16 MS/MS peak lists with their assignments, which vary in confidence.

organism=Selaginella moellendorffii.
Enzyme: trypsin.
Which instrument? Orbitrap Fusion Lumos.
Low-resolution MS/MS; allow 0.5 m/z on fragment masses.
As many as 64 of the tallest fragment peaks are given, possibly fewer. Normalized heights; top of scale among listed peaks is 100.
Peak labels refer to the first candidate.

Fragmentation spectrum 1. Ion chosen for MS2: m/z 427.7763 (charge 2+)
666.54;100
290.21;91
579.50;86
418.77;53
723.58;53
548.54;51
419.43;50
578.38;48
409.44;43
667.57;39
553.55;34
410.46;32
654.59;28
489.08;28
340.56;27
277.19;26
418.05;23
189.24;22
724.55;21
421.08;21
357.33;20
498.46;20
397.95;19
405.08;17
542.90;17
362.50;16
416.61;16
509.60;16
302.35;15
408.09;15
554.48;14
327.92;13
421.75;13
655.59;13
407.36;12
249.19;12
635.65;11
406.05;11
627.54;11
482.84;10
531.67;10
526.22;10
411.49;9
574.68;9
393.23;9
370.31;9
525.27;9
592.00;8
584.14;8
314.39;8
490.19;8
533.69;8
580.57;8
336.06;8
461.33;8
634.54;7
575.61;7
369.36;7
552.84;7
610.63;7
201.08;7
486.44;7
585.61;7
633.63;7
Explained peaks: [(189.24, "y2 +GI"), (302.35, "y3 +L"), (498.46, "y5 +PV"), (654.59, "y6 +R"), (327.92, "y6++"), (357.33, "b3 +VTR"), (553.55, "b5 +PV"), (666.54, "b6 +L"), (723.58, "b7 +G"), (369.36, "y7-H2O++"), (418.77, "p-H2O++"), (554.48, "b5 isotope"), (655.59, "y6 isotope"), (667.57, "b6 isotope"), (724.55, "b7 isotope")]
Peptide: VTRPVLGI, good
Mass error: -0.6 ppm
Termini: one end was not made by the enzyme

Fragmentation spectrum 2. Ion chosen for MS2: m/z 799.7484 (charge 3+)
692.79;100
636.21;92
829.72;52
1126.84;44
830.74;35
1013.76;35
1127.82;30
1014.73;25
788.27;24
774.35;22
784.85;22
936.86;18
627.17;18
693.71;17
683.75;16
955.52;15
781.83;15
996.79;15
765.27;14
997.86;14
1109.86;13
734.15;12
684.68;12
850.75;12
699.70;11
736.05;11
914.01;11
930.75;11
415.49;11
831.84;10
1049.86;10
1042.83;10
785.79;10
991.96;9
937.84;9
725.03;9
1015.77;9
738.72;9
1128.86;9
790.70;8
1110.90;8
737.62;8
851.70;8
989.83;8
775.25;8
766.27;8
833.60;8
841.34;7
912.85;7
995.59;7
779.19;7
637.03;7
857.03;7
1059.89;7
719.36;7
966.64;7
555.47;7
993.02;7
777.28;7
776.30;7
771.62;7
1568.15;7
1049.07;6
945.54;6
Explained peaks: [(829.72, "y8"), (415.49, "y8++"), (930.75, "y9 +T"), (636.21, "y12++ +PNE"), (692.79, "y13++ +L"), (774.35, "y14++ +Y"), (737.62, "b6"), (850.75, "b7 +L"), (1013.76, "b8 +Y"), (1126.84, "b9 +L"), (734.15, "b12++ +PNE"), (1568.15, "b13 +T"), (784.85, "b13++"), (627.17, "y12-H2O++"), (683.75, "y13-H2O++"), (765.27, "y14-H2O++"), (996.79, "b8-NH3"), (1109.86, "b9-NH3"), (725.03, "b12-H2O++"), (851.70, "b7 isotope"), (1014.73, "b8 isotope"), (1110.90, "b9-NH3 isotope"), (1127.82, "b9 isotope")]
Peptide: LFFSNQLYLPNETPTGLTNAR with an M+1 precursor, fair; LFFSNQLYLPN(+0.98)ETPTGLTNAR, speculative

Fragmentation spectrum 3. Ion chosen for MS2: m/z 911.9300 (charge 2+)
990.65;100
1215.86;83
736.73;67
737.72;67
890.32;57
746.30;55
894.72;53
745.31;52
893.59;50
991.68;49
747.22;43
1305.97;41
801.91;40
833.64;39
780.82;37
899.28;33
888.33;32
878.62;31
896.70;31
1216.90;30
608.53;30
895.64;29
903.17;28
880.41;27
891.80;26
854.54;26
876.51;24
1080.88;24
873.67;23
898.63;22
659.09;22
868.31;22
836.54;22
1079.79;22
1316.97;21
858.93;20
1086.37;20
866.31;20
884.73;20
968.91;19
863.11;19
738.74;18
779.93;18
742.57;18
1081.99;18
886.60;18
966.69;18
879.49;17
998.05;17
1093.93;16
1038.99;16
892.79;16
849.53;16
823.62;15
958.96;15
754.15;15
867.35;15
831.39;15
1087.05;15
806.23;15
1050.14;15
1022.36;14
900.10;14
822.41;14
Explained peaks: [(893.59, "y9"), (990.65, "y10 +P"), (1215.86, "y12 +PQ"), (608.53, "b5"), (833.64, "b7 +PQ"), (903.17, "p-H2O++"), (991.68, "y10 isotope"), (1216.90, "y12 isotope")]
Peptide: SIEYDPQPPFDSGSVGK, tentative

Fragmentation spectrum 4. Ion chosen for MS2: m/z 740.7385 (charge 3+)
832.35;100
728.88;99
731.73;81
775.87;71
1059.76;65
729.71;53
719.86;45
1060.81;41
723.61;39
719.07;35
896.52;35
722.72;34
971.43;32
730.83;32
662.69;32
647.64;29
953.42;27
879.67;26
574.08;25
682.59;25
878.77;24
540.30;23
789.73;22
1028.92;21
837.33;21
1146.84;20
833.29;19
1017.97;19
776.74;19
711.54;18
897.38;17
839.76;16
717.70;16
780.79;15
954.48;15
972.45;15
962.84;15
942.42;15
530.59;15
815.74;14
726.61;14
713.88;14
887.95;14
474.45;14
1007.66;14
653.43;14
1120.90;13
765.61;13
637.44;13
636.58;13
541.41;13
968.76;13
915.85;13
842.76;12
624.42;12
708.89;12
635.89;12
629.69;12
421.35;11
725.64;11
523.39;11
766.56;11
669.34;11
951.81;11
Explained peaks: [(624.42, "y5"), (662.69, "y11++"), (719.07, "y12++ +I"), (775.87, "y13++ +L"), (832.35, "y14++ +L"), (953.42, "y16++ +NQ"), (896.52, "b8 or y15++")]
Peptide: QGENQLLILELENTLLHNK with an M+1 precursor, fair; QGENQLLILELEN(+0.98)TLLHNK, speculative

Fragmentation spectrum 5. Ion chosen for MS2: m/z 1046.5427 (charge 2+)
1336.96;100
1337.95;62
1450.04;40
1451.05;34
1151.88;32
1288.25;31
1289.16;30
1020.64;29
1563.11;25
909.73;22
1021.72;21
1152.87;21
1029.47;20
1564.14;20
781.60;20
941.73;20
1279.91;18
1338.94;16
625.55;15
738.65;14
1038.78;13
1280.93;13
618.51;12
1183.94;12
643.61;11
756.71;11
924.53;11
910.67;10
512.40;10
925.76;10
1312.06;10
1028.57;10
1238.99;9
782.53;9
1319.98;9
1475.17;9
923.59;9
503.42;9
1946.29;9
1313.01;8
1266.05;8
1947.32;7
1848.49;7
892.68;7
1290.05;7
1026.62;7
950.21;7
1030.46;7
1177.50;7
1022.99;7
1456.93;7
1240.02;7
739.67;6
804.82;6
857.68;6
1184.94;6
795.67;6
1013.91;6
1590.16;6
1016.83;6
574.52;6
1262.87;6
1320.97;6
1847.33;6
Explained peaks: [(503.42, "y4"), (618.51, "y5 +D"), (781.60, "y6 +Y"), (909.73, "y7 +Q"), (1038.78, "y8 +E"), (1151.88, "y9 +I"), (1279.91, "y10 +Q"), (1336.96, "y11 +G"), (1450.04, "y12 +L"), (1563.11, "y13 +I"), (643.61, "b6"), (756.71, "b7 +L"), (941.73, "b9 +GQ"), (1183.94, "b11 +IE"), (1312.06, "b12 +Q"), (1475.17, "b13 +Y"), (1590.16, "b14 +D"), (1847.33, "b16 +QE"), (1946.29, "b17 +V"), (892.68, "y7-NH3"), (1020.64, "y8-H2O"), (1262.87, "y10-NH3"), (512.40, "b5-H2O"), (625.55, "b6-H2O"), (738.65, "b7-H2O"), (795.67, "b8-H2O"), (1456.93, "b13-H2O"), (782.53, "y6 isotope"), (910.67, "y7 isotope"), (1152.87, "y9 isotope"), (1184.94, "b11 isotope"), (1280.93, "y10 isotope"), (1313.01, "b12 isotope"), (1337.95, "y11 isotope"), (1451.05, "y12 isotope"), (1564.14, "y13 isotope"), (1848.49, "b16 isotope"), (1947.32, "b17 isotope")]
Peptide: EISSIILGQIEQYDQEVK, firm
Mass error: -1.3 ppm
Protein: ATP synthase subunit alpha (atpA, C7B2E9)
Termini: one end was not made by the enzyme

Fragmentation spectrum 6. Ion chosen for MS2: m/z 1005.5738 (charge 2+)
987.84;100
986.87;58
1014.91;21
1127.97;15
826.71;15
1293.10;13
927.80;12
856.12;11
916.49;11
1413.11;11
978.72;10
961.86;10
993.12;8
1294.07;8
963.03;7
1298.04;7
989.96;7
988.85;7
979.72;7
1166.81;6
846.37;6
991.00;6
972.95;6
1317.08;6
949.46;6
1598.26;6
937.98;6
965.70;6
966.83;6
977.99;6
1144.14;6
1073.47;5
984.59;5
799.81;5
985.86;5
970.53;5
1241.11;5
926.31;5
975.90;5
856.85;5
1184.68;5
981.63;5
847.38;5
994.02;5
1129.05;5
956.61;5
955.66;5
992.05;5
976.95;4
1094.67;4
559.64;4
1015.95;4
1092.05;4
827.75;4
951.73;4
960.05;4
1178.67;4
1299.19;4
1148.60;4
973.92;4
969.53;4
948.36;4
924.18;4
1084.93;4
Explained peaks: [(559.64, "y5"), (826.71, "y8 +PAV"), (927.80, "y9 +T"), (1014.91, "y10 +S"), (1127.97, "y11 +L"), (1241.11, "y12 +L"), (1298.04, "y13 +G"), (1413.11, "y14 +N(+0.98)"), (1598.26, "y16 +GQ"), (799.81, "y16++"), (856.12, "y17++ +I"), (978.72, "b9-H2O"), (1166.81, "b11-H2O"), (827.75, "y8 isotope"), (1015.95, "y10 isotope"), (1129.05, "y11 isotope"), (1299.19, "y13 isotope")]
Peptide: IWIGQN(+0.98)GLLSTPAVSAIIR, good; IWIGQ(+0.98)NGLLSTPAVSAIIR, speculative
Mass error: +1.0 ppm

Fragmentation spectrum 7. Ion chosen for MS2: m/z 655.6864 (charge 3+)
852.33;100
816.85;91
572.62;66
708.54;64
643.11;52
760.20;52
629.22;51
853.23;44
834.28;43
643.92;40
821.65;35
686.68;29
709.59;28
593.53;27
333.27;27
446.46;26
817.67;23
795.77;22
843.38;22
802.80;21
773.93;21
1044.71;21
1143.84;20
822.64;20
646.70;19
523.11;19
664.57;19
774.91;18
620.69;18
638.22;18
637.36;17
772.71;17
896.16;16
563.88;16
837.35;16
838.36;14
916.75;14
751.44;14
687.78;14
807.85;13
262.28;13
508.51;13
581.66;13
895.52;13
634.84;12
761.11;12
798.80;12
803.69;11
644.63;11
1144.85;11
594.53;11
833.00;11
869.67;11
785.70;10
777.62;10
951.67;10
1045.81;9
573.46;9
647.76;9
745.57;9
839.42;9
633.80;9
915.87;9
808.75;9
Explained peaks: [(262.28, "y2 +SR"), (333.27, "y3 +A"), (446.46, "y4 +L"), (593.53, "y5 +F"), (708.54, "y6 +D"), (821.65, "y7 +I"), (1044.71, "b9"), (523.11, "b9++"), (1143.84, "b10 +V"), (572.62, "b10++"), (629.22, "b11++ +I"), (686.68, "b12++ +D"), (760.20, "b13++ +F"), (816.85, "b14++ +L"), (852.33, "b15++ +A"), (594.53, "y5 isotope"), (709.59, "y6 isotope"), (822.64, "y7 isotope"), (1045.81, "b9 isotope"), (1144.85, "b10 isotope")]
Peptide: KENIDTTLEVIDFLASR with an M+1 precursor, good; KEN(+0.98)IDTTLEVIDFLASR, speculative

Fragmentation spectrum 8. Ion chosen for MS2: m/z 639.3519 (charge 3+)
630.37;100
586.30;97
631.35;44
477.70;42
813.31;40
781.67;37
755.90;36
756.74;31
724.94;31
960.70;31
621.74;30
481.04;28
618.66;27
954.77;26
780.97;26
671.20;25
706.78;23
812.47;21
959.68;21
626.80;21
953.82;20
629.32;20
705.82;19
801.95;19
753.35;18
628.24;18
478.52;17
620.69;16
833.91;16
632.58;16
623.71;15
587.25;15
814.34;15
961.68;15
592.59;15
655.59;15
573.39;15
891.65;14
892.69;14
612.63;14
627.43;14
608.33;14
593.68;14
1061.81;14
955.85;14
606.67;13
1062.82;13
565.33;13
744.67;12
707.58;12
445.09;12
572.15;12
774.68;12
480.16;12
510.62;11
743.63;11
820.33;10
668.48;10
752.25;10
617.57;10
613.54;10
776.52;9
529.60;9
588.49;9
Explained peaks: none
Peptide: unknown

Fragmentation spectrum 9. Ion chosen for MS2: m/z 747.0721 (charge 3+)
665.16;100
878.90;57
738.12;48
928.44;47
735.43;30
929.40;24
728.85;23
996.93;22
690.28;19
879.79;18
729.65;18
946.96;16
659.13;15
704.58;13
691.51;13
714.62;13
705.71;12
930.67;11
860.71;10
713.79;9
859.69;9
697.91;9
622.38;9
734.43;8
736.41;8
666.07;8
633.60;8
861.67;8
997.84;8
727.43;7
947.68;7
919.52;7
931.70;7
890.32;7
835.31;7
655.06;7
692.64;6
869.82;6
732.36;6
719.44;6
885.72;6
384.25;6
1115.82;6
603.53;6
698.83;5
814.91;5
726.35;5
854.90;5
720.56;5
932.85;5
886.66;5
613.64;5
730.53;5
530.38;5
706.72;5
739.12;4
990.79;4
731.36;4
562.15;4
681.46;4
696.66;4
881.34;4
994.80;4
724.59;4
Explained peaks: [(727.43, "y13++"), (878.90, "y17++"), (928.44, "y18++ +V"), (996.93, "y19++ +H"), (665.16, "y19+++"), (697.91, "y20+++ +V"), (384.25, "b3 +FVH"), (946.96, "b18++")]
Peptide: FVHVSSAGVTRPDRPGLDLSK with an M+1 precursor, fair

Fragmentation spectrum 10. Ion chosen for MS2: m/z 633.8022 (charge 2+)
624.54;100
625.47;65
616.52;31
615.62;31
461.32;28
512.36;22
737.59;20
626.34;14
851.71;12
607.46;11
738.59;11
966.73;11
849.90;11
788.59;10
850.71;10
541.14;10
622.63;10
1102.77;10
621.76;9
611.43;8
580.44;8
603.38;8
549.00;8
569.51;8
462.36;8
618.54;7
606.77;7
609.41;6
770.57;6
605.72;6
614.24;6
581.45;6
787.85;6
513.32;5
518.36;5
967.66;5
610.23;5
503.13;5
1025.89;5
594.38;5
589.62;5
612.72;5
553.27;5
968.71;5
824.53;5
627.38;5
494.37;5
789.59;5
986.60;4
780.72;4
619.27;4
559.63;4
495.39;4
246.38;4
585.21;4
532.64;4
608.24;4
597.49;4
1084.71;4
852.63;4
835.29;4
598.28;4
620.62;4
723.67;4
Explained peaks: [(246.38, "y2 +VK"), (461.32, "y5 +GSA"), (624.54, "y6 +Y"), (737.59, "y7 +I"), (851.71, "y8 +N"), (966.73, "y9 +N(+0.98)"), (541.14, "y11++ +GG"), (607.46, "y6-NH3"), (788.59, "b8-H2O"), (1102.77, "b12-H2O"), (512.36, "b6-H2O or y10++"), (462.36, "y5 isotope"), (738.59, "y7 isotope"), (852.63, "y8 isotope"), (967.66, "y9 isotope")]
Peptide: EGGGN(+0.98)NIYGSAVK, fair; EGGGNN(+0.98)IYGSAVK, speculative

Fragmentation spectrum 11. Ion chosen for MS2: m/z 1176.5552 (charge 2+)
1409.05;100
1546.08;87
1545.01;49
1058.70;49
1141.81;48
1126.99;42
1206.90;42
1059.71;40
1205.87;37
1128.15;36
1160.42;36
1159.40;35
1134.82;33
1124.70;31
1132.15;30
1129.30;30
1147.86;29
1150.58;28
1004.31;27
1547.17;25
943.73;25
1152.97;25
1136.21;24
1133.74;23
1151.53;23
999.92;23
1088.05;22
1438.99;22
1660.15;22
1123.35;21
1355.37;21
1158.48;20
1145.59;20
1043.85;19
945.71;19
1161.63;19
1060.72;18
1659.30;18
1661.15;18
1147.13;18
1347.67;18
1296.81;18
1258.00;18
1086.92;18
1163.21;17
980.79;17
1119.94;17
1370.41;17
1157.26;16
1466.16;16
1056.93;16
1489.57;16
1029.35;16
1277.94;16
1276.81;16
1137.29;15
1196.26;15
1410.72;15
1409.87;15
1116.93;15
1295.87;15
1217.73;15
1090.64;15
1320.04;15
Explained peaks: none
Peptide: no reliable match

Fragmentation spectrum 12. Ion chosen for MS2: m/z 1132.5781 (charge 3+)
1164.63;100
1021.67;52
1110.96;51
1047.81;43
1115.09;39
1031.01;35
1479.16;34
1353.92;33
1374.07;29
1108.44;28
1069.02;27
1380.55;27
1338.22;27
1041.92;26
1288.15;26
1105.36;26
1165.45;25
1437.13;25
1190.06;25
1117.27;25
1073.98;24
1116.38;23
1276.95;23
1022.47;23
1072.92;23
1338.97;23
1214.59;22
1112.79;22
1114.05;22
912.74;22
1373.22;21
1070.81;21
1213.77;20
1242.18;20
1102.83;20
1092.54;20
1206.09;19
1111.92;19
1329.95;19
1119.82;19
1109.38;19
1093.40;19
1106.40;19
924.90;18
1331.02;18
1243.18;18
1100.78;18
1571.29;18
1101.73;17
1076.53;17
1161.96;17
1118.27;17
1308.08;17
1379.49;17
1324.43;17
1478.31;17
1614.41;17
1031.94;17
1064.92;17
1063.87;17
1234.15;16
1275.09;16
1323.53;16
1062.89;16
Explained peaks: none
Peptide: not identified

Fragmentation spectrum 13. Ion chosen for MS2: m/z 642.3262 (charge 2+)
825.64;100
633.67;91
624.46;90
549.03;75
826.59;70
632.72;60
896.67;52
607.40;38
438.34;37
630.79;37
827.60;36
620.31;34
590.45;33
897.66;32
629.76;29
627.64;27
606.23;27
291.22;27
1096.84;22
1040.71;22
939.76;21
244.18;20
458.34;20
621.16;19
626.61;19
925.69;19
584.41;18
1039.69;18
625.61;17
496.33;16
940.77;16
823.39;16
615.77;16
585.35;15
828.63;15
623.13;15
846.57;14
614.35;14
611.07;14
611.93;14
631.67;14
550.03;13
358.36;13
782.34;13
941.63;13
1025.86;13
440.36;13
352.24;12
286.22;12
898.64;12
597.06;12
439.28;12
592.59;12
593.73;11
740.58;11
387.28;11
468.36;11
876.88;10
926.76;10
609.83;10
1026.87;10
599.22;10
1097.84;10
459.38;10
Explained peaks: [(244.18, "y2 +PK"), (358.36, "y3 +N"), (826.59, "y7"), (599.22, "y11++"), (387.28, "b4"), (458.34, "b5 +A"), (1040.71, "b10"), (440.36, "b5-H2O"), (633.67, "p-H2O++"), (827.60, "y7 isotope")]
Peptide: SVAEAPQ(+0.98)ELNPK, fair; SVAEAPQELN(+0.98)PK, speculative

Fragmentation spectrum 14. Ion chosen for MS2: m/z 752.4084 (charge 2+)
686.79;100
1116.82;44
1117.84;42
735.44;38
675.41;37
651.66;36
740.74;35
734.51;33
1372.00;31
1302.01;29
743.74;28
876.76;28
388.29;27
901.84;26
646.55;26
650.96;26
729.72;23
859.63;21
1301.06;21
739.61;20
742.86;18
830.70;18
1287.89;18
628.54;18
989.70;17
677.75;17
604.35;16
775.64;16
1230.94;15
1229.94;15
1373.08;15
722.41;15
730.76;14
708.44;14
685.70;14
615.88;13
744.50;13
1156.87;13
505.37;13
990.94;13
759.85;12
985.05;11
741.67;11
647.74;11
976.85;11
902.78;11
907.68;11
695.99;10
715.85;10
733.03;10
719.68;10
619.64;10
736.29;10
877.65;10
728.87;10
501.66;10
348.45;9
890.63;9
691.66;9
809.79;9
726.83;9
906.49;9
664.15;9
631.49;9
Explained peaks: [(388.29, "y4"), (501.66, "y5 +I"), (729.72, "y7 +DL"), (876.76, "y8 +F"), (989.70, "y9 +L"), (628.54, "b6"), (775.64, "b7 +F"), (890.63, "b8 +D"), (1116.82, "b10 +LI"), (1229.94, "b11 +L"), (1301.06, "b12 +A"), (1372.00, "b13 +A"), (859.63, "y8-NH3"), (743.74, "p-H2O++"), (877.65, "y8 isotope"), (1373.08, "b13 isotope")]
Peptide: VDQATLFDLILAAN, firm
Mass error: +2.8 ppm
Protein: SKP1-like protein (SKP1-1, D8S106)
Termini: one end was not made by the enzyme

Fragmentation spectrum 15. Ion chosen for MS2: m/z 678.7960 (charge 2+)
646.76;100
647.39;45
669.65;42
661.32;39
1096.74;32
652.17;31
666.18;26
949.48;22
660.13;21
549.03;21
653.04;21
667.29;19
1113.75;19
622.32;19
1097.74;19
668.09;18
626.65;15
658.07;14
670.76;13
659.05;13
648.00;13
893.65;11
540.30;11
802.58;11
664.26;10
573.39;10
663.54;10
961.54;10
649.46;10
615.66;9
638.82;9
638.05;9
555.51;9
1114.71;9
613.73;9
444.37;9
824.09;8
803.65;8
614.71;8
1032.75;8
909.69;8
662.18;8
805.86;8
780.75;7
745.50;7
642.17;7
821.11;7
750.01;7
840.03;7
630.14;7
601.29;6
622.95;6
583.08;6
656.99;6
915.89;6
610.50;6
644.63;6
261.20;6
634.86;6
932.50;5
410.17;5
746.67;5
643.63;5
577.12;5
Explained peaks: [(444.37, "y4"), (573.39, "y5 +E"), (644.63, "y6 +A"), (745.50, "y7 +T"), (802.58, "y8 +G"), (949.48, "y9 +M(+15.99)"), (622.32, "y11++ +MM(+31.99)"), (1113.75, "b10"), (932.50, "y9-NH3"), (555.51, "b4 or y5-H2O"), (669.65, "p-H2O++"), (1114.71, "b10 isotope")]
Peptide: LMM(+31.99)M(+15.99)GTAEEAPK, tentative; LM(+31.99)MM(+15.99)GTAEEAPK, tentative

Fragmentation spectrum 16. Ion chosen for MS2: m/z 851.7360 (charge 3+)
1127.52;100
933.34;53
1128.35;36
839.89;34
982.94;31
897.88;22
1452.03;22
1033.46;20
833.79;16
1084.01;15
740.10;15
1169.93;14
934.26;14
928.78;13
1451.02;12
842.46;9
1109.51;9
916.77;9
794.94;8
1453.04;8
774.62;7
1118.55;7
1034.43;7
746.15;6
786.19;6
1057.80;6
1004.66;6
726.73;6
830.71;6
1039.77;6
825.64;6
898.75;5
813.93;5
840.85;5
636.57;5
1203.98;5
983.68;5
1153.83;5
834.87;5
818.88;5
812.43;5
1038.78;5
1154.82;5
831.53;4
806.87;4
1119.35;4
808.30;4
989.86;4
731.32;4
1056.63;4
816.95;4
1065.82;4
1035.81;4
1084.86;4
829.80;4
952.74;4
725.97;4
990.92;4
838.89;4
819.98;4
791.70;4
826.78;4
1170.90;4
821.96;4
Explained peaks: [(740.10, "y13++"), (897.88, "y16++ +AED"), (933.34, "y17++ +A"), (982.94, "y18++ +V"), (1033.46, "y19++ +T"), (1084.01, "y20++ +T"), (1127.52, "y21++ +S"), (812.43, "b8-H2O")]
Peptide: LWSTTVAAEDFDLVSFN(+0.98)AGEHDK, fair